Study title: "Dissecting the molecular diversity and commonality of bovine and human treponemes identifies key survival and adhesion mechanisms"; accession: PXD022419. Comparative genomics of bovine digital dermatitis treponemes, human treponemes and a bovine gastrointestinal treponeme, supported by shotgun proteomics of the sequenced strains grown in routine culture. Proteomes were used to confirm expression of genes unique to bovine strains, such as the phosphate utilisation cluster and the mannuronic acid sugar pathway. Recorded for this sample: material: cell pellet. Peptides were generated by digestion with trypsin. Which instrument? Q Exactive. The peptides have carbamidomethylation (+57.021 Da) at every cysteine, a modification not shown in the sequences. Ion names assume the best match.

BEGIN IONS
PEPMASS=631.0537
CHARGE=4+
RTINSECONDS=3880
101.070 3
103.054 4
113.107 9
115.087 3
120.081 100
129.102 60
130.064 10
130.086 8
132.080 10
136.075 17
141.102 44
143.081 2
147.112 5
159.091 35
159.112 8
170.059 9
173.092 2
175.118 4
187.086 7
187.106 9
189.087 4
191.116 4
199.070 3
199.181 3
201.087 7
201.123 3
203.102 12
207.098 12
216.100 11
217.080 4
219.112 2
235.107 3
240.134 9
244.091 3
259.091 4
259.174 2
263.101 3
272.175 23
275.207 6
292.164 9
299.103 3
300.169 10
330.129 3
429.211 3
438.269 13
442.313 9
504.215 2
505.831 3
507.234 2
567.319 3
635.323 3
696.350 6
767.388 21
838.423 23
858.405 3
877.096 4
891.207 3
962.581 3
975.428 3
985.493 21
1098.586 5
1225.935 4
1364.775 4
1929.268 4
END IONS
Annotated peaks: y1 at 147.112 | y2 at 275.207 | y3 at 438.269 | y5 at 696.350 | y6 at 767.388 | y7 at 838.423 | y8 at 985.493 | y9 at 1098.586 | b2 at 300.169 | b3 at 429.211 | y1-H2O at 129.102 | y1-NH3 at 130.086 | b9-NH3++ at 507.234 | a2 at 272.175 | internal AA-CO at 115.087 | internal AA at 143.081 | internal AE-CO at 173.092 | internal ES-CO at 189.087 | internal FA-CO at 191.116 | internal ES-H2O at 199.070 | internal AE at 201.087 | internal ES at 217.080 | internal FA at 219.112 | internal DF-CO at 235.107 | internal EE at 259.091 | internal DF at 263.101 | internal YK at 292.164 | internal AEE at 330.129 | immonium F at 120.081 | immonium Y at 136.075 | immonium W at 159.091
Leading candidate: IWESEGAEKDFMLFAAEEYKK [high]
Modified residues: none; Formula: C116H169N25O36S; Monoisotopic mass: 2520.1883 Da; Share of listed intensity explained: 65%; Cleavages seen: 10 of 20; Source protein: Maltodextrin-binding protein (HMPREF9195_02129, A0AA87NKD9)